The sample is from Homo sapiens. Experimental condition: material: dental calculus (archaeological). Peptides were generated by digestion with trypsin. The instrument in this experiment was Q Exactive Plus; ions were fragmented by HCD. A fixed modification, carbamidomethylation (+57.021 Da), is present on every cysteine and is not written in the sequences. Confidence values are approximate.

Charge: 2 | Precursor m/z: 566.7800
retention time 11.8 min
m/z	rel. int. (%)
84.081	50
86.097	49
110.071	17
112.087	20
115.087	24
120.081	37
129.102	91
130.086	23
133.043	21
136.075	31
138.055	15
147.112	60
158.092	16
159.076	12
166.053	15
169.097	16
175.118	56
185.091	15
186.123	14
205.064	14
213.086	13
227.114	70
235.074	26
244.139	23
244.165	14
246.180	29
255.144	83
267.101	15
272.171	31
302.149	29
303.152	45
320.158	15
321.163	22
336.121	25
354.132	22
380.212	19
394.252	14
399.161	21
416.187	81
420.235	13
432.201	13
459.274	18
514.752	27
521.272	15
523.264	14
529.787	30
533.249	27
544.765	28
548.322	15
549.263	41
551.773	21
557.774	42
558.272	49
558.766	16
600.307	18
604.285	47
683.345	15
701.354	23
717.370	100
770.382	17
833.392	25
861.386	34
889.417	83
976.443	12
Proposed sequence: SRGDLATCPR
Posterior probability: 0.99
Mods: only the fixed ones | Chemical formula: C44H77N17O16S | Mass error: -0.0 ppm | Protein match: Resistin (RETN, Q9HD89) | Organism: Homo sapiens | Neutral mass: 1131.545 Da | Termini: one end was not made by the enzyme
Fragment annotation: 175.118 = y1, 272.171 = y2, 432.201 = y3, 533.249 = y4, 604.285 = y5, 717.370 = y6, 889.417 = y8, 523.264 = y9^2, 244.139 = b2, 416.187 = b4, 600.307 = b6, 701.354 = b7, 861.386 = b8, 158.092 = y1-NH3, 255.144 = y2-NH3, 514.752 = y9-NH3^2, 227.114 = b2-NH3, 399.161 = b4-NH3, 683.345 = b7-H2O, 833.392 = a8, 557.774 = precursor-H2O^2, 86.097 = imm(L/I), 112.087 = imm(R-NH3), 133.043 = imm(C(cam)), 558.272 = precursor-H2O^2 isotope